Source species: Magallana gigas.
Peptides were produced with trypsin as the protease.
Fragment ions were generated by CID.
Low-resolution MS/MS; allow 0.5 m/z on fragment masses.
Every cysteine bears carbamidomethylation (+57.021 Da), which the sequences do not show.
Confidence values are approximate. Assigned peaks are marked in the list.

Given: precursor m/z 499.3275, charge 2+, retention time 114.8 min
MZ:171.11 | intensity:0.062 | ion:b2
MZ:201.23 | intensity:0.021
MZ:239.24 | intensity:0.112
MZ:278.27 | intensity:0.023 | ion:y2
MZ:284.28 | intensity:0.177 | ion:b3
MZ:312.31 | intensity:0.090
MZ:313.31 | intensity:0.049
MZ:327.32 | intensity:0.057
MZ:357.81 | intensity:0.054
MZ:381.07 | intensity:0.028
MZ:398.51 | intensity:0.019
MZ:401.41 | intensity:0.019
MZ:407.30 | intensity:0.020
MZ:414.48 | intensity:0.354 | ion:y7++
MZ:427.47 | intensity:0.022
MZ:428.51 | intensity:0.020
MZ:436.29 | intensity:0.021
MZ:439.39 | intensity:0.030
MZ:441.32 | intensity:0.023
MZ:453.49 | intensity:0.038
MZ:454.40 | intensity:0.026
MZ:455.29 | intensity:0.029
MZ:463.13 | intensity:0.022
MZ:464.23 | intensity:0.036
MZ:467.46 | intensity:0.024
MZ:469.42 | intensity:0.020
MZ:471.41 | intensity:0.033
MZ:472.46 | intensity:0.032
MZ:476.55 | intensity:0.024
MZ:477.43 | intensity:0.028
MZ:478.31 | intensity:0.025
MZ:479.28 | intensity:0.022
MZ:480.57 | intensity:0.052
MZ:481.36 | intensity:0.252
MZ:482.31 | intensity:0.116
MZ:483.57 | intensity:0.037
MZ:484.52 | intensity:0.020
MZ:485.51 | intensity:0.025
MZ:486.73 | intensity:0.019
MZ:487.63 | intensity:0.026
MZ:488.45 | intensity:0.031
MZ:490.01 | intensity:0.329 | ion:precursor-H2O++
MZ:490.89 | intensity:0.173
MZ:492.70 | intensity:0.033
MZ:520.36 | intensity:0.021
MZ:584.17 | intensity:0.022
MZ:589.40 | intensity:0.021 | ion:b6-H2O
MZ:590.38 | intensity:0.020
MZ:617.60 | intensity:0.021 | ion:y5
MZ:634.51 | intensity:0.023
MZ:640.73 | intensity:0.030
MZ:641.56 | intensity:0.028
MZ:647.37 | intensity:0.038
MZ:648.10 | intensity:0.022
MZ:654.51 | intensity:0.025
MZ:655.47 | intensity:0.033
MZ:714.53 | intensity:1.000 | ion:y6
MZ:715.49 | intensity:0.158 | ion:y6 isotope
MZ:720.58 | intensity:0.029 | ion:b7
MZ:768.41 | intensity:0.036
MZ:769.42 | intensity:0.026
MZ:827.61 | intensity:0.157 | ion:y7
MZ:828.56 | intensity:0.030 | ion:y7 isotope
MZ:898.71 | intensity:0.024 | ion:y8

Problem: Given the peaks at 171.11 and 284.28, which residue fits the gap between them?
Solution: They sit 113.17 apart, and that matches leucine or isoleucine (L/I) (residue mass 113.08).

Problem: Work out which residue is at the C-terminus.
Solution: K, lysine.

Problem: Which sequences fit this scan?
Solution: VAIPILLMK (99%)

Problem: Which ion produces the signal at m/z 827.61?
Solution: The ion y7 accounts for m/z 827.61: the last 7 residues (IPILLMK), charge 1+.